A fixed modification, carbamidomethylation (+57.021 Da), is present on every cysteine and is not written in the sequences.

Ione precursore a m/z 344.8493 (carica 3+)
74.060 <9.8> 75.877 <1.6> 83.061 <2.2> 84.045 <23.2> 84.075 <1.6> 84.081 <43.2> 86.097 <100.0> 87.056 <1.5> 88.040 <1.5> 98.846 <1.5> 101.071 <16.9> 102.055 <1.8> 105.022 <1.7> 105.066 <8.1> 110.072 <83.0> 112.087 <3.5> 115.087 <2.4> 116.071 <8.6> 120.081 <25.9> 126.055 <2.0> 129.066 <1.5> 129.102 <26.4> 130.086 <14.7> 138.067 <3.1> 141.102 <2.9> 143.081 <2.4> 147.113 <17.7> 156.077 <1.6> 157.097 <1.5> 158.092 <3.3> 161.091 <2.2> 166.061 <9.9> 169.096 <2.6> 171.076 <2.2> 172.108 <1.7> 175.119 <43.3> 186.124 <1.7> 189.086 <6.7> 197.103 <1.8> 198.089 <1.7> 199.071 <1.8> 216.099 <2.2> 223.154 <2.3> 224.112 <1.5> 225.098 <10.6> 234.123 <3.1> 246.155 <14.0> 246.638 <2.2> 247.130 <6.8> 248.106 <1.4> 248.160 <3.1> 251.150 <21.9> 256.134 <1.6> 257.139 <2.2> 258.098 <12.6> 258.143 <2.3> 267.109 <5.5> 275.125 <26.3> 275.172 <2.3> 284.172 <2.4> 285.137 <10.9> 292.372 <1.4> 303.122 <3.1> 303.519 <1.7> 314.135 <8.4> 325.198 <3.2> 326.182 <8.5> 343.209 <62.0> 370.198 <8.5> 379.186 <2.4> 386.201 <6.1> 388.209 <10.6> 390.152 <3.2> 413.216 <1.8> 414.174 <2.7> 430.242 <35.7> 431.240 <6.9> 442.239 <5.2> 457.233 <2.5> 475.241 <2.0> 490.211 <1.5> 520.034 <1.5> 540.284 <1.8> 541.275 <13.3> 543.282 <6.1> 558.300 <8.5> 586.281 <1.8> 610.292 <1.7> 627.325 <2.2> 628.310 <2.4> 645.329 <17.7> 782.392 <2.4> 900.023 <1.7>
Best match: LHHSQSPAR
Chance of being right: 0.99
Also possible: none in contention
Mods: none
Chemical formula: C43H69N17O13
Calculated monoisotopic mass: 1031.5261 Da
Bond coverage: 7 of 8
Neutral mass: 1031.526 Da
Residues whose order the peaks leave open: L1-H2
Interpreted peaks: 84.045 (imm. Q-NH3), 86.097 (imm. L/I), 101.071 (imm. Q), 110.072 (imm. H), 112.087 (imm. R-NH3), 141.102 (int(PA-CO)), 158.092 (y1-NH3), 169.096 (int(PA)), 172.108 (y3²⁺), 175.119 (y1), 197.103 (int(HS-CO)), 198.089 (int(SQ-H2O)), 216.099 (int(SQ)), 223.154 (a2), 225.098 (int(HS)), 246.155 (y2), 247.130 (int(HH-CO)), 251.150 (b2), 275.125 (int(HH)), 325.198 (y3-H2O), 326.182 (y3-NH3), 343.209 (y3), 370.198 (b3-H2O), 388.209 (b3), 413.216 (y4-NH3), 430.242 (y4), 457.233 (b4-H2O), 475.241 (b4), 540.284 (y5-H2O), 541.275 (y5-NH3), 558.300 (y5), 627.325 (y6-H2O), 628.310 (y6-NH3), 645.329 (y6), 782.392 (y7)

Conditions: Sample from Homo sapiens. Experimental condition: material: cell line; strain: OVKATE. Proteins were cut into peptides with trypsin. Fragmentation | HCD.